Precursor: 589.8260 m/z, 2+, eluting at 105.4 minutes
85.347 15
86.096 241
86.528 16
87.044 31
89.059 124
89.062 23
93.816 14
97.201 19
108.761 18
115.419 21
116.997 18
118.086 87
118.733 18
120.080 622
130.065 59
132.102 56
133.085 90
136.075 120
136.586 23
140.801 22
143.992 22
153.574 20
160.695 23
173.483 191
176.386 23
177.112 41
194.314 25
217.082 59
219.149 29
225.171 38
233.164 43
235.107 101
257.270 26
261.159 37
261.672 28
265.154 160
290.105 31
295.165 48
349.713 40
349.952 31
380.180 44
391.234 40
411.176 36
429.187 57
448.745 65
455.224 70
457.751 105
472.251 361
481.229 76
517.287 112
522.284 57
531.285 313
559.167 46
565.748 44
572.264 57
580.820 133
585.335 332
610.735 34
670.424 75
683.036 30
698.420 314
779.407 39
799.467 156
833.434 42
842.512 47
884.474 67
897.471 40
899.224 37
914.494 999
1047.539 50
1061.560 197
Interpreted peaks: [(118.086, "y1"), (265.154, "y2"), (380.180, "y3"), (481.229, "y4"), (472.251, "b4"), (585.335, "b5"), (698.420, "b6"), (349.713, "b6^2+"), (799.467, "b7"), (914.494, "b8"), (457.751, "b8^2+"), (1061.560, "b9"), (531.285, "b9^2+"), (455.224, "b4-17"), (391.234, "b7-18^2+"), (897.471, "b8-17"), (448.745, "b8-18^2+"), (522.284, "b9-18^2+"), (670.424, "a6"), (580.820, "p-18^2+"), (217.082, "internal TD"), (86.096, "L/I immonium"), (120.080, "F immonium")]
Proposed peptides: {"RLSDLLTDFV": 0.99}
PTMs: none
Chemical formula: C53H87N13O17
Monoisotopic mass: 1177.6343 Da
Precursor mass error: +2.7 ppm
Share of listed intensity explained: 68%
Bond coverage: 6 of 9
Source protein: Ubiquitin carboxyl-terminal hydrolase 38 (USP38, Q8NB14)
Protein's organism: Homo sapiens
Precursor neutral mass: 1177.637 Da

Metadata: Biological source: Homo sapiens. Recorded for this sample: run type: fraction series; strain: SK-N-MC expressing HLA-A*02:01; material: cells; health: Ewing sarcoma; treatment: interferon gamma; dose: 100 IU/mL; time: 24 h; extract: HLA class I peptides (bb7.2 immunoprecipitation); fraction: 2. These peptides were analyzed without prior protease digestion. Data were collected with HCD fragmentation on Orbitrap Fusion.